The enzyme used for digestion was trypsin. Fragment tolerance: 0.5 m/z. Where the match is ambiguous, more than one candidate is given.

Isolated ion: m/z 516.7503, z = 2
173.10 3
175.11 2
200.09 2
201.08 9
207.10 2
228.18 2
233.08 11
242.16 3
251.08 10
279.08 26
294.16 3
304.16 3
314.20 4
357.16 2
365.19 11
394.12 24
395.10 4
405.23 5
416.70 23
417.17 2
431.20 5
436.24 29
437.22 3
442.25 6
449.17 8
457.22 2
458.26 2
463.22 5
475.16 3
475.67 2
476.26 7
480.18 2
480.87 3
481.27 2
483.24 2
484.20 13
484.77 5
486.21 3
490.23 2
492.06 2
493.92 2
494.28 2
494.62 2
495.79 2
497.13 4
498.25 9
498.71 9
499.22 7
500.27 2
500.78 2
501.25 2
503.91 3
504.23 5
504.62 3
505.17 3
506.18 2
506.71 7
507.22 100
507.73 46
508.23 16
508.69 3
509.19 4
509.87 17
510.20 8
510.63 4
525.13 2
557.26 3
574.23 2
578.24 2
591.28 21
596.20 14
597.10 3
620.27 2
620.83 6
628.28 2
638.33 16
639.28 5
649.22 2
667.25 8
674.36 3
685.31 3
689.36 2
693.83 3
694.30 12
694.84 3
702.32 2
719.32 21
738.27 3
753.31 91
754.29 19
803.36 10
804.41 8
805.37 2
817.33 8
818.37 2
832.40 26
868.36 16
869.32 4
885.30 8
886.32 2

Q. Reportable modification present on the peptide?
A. No.

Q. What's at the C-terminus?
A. Arginine [R].

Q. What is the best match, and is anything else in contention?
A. {"AELQDATER": 0.99}

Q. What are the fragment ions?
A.
a2: 173.10
b2: 201.08
y2: 304.16
b3: 314.20
y3: 405.23
y7^2: 416.70
b4: 442.25
y4: 476.26
precursor-18^2: 507.73
b5: 557.26
y5: 591.28
b6: 628.28
y6-17: 702.32
y6: 719.32
y7: 832.40

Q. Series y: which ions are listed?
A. y2, y3, y4, y5, y6 and y7.

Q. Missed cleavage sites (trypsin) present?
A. Zero.

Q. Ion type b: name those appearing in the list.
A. b2, b3, b4, b5 and b6.